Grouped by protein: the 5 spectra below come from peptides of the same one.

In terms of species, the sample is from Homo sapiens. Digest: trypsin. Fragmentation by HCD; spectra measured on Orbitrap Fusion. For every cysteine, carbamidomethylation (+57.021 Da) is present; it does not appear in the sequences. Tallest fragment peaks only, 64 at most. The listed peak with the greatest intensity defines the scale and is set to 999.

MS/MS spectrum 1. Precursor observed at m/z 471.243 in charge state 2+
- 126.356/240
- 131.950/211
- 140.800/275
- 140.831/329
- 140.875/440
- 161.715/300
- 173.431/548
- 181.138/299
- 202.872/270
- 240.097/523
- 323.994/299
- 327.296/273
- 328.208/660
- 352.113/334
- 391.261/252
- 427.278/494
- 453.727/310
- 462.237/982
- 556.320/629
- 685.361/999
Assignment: QQEEVFR[Label:13C(6)]
Probability: 99%
Peak annotations: 181.138 y1; 328.208 y2; 427.278 y3; 556.320 y4; 685.361 y5; 240.097 b2-NH3; 462.237 p-H2O++

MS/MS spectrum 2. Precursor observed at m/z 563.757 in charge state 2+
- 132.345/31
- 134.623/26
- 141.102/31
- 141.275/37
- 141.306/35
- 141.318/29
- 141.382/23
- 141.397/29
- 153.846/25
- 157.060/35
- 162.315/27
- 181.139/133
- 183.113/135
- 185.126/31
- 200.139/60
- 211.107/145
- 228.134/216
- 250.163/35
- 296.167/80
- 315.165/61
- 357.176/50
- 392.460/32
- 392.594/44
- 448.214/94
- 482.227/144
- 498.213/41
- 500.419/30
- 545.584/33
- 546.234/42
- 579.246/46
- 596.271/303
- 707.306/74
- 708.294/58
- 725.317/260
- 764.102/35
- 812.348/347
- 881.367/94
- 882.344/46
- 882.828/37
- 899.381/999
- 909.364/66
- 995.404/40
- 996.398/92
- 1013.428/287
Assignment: LNSSENGEDR[Label:13C(6)]
Probability: 99%
Peak annotations: 181.139 y1; 296.167 y2; 482.227 y4; 596.271 y5; 725.317 y6; 812.348 y7; 899.381 y8; 1013.428 y9; 228.134 b2; 315.165 b3; 579.246 y5-NH3; 707.306 y6-H2O; 708.294 y6-NH3; 881.367 y8-H2O; 995.404 y9-H2O; 996.398 y9-NH3; 498.213 y9-H2O++; 211.107 b2-NH3; 200.139 a2

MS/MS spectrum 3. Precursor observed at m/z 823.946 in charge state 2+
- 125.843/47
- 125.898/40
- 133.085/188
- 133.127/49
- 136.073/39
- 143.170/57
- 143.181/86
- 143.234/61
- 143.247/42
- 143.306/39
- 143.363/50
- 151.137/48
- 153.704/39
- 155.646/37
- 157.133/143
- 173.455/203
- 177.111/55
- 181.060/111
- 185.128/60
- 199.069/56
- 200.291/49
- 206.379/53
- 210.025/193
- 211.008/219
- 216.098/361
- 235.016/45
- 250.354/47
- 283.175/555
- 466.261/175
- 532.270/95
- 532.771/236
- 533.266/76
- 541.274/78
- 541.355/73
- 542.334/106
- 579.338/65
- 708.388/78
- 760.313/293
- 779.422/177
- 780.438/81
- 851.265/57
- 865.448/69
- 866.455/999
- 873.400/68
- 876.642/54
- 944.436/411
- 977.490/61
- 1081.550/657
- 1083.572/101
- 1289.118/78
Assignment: K[Label:2H(4)]EGDK[Label:2H(4)]SQSAEIWEK[Label:2H(4)]
Probability: 98%
Peak annotations: 151.137 y1; 466.261 y3; 579.338 y4; 708.388 y5; 779.422 y6; 866.455 y7; 1081.550 y9; 541.274 y9++; 133.127 y1-H2O; 977.490 y8-NH3; 532.270 y9-H2O++; 532.771 y9-NH3++

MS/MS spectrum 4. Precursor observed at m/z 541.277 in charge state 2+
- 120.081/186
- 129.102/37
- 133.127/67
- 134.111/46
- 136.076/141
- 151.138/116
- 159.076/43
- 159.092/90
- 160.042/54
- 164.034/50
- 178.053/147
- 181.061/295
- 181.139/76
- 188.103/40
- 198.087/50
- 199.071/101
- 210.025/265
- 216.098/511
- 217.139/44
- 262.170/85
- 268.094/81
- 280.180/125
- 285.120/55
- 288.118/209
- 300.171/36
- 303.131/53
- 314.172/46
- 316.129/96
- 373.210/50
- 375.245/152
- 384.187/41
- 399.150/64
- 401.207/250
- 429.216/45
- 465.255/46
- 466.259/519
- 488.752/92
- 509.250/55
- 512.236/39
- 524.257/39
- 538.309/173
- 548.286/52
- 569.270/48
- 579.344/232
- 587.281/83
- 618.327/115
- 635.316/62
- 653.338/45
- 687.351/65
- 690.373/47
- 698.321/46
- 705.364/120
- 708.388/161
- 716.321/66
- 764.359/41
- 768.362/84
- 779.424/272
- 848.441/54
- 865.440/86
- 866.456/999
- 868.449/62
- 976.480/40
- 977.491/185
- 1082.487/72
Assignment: SQSAEIWEK[Label:2H(4)]
Probability: 99%
Peak annotations: 151.138 y1; 280.180 y2; 466.259 y3; 579.344 y4; 708.388 y5; 779.424 y6; 866.456 y7; 216.098 b2; 303.131 b3; 133.127 y1-H2O; 134.111 y1-NH3; 262.170 y2-H2O; 690.373 y5-H2O; 848.441 y7-H2O; 977.491 y8-NH3; 488.752 y8-H2O++; 198.087 b2-H2O; 199.071 b2-NH3; 285.120 b3-H2O; 188.103 a2; 159.076 SA internal; 288.118 SAE internal; 300.171 IW internal; 314.172 AEI internal; 316.129 WE internal; 429.216 EIW internal; 159.092 Imm-W

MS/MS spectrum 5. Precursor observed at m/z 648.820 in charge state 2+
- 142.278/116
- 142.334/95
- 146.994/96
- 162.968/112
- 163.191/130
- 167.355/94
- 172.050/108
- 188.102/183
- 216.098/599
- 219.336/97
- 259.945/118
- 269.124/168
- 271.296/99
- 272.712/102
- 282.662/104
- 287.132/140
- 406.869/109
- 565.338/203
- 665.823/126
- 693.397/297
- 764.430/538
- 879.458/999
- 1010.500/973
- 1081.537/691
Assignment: NTAMDAQEALAR[Label:13C(6)]
Probability: 99%
Peak annotations: 565.338 y5; 693.397 y6; 764.430 y7; 879.458 y8; 1010.500 y9; 1081.537 y10; 216.098 b2; 287.132 b3; 269.124 b3-H2O; 188.102 a2

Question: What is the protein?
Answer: Arginine/serine-rich coiled-coil protein 2 (RSRC2, Q7L4I2).

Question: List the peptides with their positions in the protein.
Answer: LNSSENGEDR (102-111), NTAMDAQEALAR (230-241), KEGDKSQSAEIWEK (343-356), SQSAEIWEK (348-356), QQEEVFR (395-401).

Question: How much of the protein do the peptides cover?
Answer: covered=43; length=434 residues; coverage=10%